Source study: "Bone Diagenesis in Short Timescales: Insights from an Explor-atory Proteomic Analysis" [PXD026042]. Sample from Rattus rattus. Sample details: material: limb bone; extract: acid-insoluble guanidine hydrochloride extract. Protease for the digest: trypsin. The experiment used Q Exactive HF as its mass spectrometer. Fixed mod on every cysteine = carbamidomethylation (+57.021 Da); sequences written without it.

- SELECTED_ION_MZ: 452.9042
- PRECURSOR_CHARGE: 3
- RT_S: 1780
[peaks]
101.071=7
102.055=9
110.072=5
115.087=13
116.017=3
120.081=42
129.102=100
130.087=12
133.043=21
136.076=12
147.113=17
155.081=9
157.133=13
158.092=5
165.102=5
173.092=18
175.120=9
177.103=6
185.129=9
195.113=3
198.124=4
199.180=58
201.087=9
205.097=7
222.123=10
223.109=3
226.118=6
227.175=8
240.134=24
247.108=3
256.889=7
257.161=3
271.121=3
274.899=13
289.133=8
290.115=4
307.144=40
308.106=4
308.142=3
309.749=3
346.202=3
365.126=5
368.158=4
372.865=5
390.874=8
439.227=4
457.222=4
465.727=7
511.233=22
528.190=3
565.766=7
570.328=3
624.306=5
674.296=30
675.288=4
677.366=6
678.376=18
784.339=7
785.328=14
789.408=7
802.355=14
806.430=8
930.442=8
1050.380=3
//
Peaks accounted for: y1 +K at 147.11 | y2 +C at 307.14 | y4 +GF at 511.23 | y5 +Y at 674.30 | y6 +Q at 802.36 | y7 +K at 930.44 | y7++ at 465.73 | y9++ +AE at 565.77 | b2 +LL at 227.18 | y1-H2O at 129.10 | y1-NH3 at 130.09 | y2-H2O at 289.13 | y2-NH3 at 290.12 | y6-NH3 at 785.33 | a2 at 199.18 | LA-CO internal at 157.13 | AE-CO internal at 173.09 | GF-CO internal at 177.10 | LA internal at 185.13 | AE internal at 201.09 | GF internal at 205.10 | KQ internal at 257.16 | FC internal at 308.11 | GFC internal at 365.13 | YGF internal at 368.16 | YGFC internal at 528.19 | imm(Q) at 101.07 | imm(E) at 102.06 | imm(F) at 120.08 | imm(C(cam)) at 133.04 | imm(Y) at 136.08
Hits:
- LLAEKQYGFCK (0.99)
Mods: only the fixed ones
Monoisotopic mass: 1355.6908 Da
Precursor error: +0.0 ppm
Explained intensity: 71%
Bonds covered: 7 of 10
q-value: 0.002
Measured neutral mass: 1355.691 Da
Specificity: one end was not made by the enzyme
Stretches of unproven order: A3-E4, G8-F9